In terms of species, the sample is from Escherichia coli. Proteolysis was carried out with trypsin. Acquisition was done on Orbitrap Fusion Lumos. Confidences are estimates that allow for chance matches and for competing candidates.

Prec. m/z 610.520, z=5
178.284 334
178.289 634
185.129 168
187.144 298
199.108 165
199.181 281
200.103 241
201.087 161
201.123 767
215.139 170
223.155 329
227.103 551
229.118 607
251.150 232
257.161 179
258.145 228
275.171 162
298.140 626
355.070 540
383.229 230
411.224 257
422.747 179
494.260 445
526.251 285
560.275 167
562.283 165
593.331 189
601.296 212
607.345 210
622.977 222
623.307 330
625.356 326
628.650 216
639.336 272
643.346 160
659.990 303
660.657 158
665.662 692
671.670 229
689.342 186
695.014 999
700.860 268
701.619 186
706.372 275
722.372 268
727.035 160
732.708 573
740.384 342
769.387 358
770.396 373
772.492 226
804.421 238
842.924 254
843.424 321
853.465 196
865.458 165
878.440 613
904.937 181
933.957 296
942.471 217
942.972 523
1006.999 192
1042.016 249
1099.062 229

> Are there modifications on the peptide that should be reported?
No modifications to list.

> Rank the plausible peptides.
#1 VEPEALTLLAQQAFHDASFMLRPAHQK (99%)

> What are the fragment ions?
275.17 = y2, 643.35 = y11^2, 700.86 = y12^2, 769.39 = y13^2, 842.92 = y14^2, 562.28 = y14^3, 878.44 = y15^2, 942.47 = y16^2, 628.65 = y16^3, 1042.02 = y18^2, 695.01 = y18^3, 732.71 = y19^3, 770.40 = y20^3, 865.46 = y23^3, 229.12 = b2, 526.25 = b5, 639.34 = b6, 740.38 = b7, 853.47 = b8, 257.16 = y2-H2O, 258.15 = y2-NH3, 933.96 = y16-NH3^2, 722.37 = b7-H2O, 201.12 = a2, 185.13 = internal-AL, 187.14 = internal-LT-CO, 199.11 = internal-EP-CO, 200.10 = internal-AQ, 201.09 = internal-EA, 215.14 = internal-LT, 227.10 = internal-EP, 298.14 = internal-PEA, 411.22 = internal-PEAL, 625.36 = internal-PEALTL, 843.42 = y14^2 13C

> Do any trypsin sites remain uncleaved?
Count: 0.

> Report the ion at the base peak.
m/z 695.014 = y18^3; the last 18 residues (AQQAFHDASFMLRPAHQK), charge 3+.

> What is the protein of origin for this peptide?
Fumarate hydratase class I, anaerobic (fumB, P14407), residues 42 to 68.

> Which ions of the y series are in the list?
y2, y11, y12, y13, y14, y15, y16, y18, y19, y20 and y23.